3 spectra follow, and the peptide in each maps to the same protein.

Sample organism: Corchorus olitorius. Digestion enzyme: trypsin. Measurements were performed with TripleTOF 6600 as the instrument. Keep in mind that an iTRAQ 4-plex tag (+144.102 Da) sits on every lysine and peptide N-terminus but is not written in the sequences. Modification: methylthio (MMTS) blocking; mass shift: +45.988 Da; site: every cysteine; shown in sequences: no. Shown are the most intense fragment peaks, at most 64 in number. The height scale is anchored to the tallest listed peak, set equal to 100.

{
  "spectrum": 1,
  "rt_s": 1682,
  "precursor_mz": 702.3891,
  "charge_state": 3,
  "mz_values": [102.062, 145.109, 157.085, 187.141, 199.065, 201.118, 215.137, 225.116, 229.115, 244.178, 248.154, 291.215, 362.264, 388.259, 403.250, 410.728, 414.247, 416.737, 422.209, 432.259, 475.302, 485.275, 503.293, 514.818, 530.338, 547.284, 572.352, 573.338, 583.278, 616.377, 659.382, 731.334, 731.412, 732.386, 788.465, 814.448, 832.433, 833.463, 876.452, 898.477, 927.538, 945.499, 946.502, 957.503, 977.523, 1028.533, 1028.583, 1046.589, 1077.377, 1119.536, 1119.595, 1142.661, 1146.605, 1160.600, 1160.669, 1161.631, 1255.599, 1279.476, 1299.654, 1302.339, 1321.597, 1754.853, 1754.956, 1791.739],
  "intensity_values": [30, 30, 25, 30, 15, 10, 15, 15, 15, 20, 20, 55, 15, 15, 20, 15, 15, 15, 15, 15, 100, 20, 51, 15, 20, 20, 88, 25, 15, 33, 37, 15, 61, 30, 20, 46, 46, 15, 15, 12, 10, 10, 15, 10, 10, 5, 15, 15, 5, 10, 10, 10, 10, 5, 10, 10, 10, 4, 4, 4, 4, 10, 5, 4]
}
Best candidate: VSTAIDTITLAESSPPSK (0.99)
Peak assignments: tag ion = 145.109, b1 = 244.178, y1 = 291.215, b3-H2O = 414.247, b3 = 432.259, y3 = 475.302, b4-H2O = 485.275, b4 = 503.293, y4 = 572.352, b5 = 616.377, y5 = 659.382, b6 = 731.412, b7-H2O = 814.448, b8-H2O = 927.538, y8 = 946.502, b9-H2O = 1028.583, b9 = 1046.589

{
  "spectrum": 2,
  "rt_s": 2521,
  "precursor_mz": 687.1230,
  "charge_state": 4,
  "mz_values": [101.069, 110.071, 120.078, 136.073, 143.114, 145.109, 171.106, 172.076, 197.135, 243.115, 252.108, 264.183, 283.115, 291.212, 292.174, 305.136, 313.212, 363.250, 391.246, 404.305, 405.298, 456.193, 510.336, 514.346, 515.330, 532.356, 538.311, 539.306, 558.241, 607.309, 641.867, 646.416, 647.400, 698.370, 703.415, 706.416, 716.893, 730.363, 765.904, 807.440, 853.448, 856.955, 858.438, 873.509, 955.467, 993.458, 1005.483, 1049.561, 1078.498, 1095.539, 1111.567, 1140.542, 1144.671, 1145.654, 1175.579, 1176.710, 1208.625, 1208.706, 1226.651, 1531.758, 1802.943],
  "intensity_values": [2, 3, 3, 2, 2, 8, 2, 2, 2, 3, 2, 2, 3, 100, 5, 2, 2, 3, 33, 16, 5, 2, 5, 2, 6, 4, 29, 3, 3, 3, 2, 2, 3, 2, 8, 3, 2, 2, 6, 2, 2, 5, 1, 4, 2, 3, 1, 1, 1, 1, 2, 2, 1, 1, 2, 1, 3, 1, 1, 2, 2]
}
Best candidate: FVFPAM[Oxidation]QNIHNAVTAAGLGNQIK (0.99)
Peak assignments: immonium Q = 101.069, immonium H = 110.071, immonium F = 120.078, tag ion = 145.109, HN internal = 252.108, a1 = 264.183, y1 = 291.212, b1 = 292.174, a2 = 363.250, b2 = 391.246, y2 = 404.305, y3-H2O = 514.346, y3-NH3 = 515.330, y3 = 532.356, b3 = 538.311, y5 = 703.415, b5 = 706.416, b11++ = 730.363, b6 = 853.448, b14-H2O++ = 856.955, b8-NH3 = 1078.498, b8 = 1095.539, b9 = 1208.625

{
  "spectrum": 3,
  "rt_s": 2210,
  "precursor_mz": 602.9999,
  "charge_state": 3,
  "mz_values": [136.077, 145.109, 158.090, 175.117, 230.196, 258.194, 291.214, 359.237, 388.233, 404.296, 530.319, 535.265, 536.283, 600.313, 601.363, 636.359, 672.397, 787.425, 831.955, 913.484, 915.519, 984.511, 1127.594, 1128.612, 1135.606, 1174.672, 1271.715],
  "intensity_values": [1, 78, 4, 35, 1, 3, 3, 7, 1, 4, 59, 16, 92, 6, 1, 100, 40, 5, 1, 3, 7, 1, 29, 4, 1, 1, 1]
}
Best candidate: LYDPDKDALEALR (0.99)
Peak assignments: immonium Y = 136.077, tag ion = 145.109, y1-NH3 = 158.090, y1 = 175.117, a1 = 230.196, b1 = 258.194, y3 = 359.237, DK internal = 388.233, y8++ = 530.319, b3 = 536.283, DPDK internal = 600.313, y5 = 601.363, y10++ = 636.359, y6 = 672.397, y7 = 787.425, b7 = 1135.606, y9 = 1174.672, y10 = 1271.715

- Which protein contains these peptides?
  glucan endo-1,3-beta-D-glucosidase (COLO4_21320, A0A1R3IU39).

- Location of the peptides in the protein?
  LYDPDKDALEALR (41-53), FVFPAMQNIHNAVTAAGLGNQIK (112-134), VSTAIDTITLAESSPPSK (135-152).

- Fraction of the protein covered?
  Sequence coverage is 17% (54 of 324 residues).